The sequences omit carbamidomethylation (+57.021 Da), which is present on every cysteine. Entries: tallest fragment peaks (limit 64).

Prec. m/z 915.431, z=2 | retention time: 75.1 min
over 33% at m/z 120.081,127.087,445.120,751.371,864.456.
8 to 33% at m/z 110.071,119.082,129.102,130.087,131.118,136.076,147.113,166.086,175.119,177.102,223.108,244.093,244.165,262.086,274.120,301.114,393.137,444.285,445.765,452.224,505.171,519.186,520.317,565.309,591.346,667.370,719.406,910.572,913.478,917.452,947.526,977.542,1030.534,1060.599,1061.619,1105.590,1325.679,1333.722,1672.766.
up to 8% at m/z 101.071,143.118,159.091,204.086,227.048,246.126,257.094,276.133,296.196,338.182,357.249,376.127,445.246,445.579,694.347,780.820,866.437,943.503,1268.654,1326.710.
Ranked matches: {"TCNEGYQLLGEINYR": "high"}
Chemical formula: C78H120N22O27S; Calculated mass: 1828.8414 Da; Matched intensity: 33%; Bonds covered: 13 of 14; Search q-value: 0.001; Protein's organism: Homo sapiens; Neutral mass: 1828.847 Da; Peptide ends: one end was not made by the enzyme
What each peak is: 101.071 immonium Q; 136.076 immonium Y; 175.119 y1; 262.086 b2; 301.114 internal-NEG; 338.182 y2; 376.127 b3; 452.224 y3; 505.171 b4; 565.309 y4; 694.347 y5; 751.371 y6; 864.456 y7; 977.542 y8; 1105.590 y9; 1268.654 y10; 1325.679 y11

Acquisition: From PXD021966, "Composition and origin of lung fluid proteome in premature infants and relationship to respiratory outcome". organism=Homo sapiens. Global proteomics of tracheal aspirate and plasma from intubated extremely premature infants with lung injury, to find the composition and origin of lung fluid proteins and candidate biomarkers of later respiratory outcome. This deposit contains tracheal aspirate and plasma runs from different infants. Sample conditions: material: blood plasma; clinical group: intubated premature infant with lung injury. The protease used was trypsin. The spectra come from Q Exactive, and fragmentation was by HCD.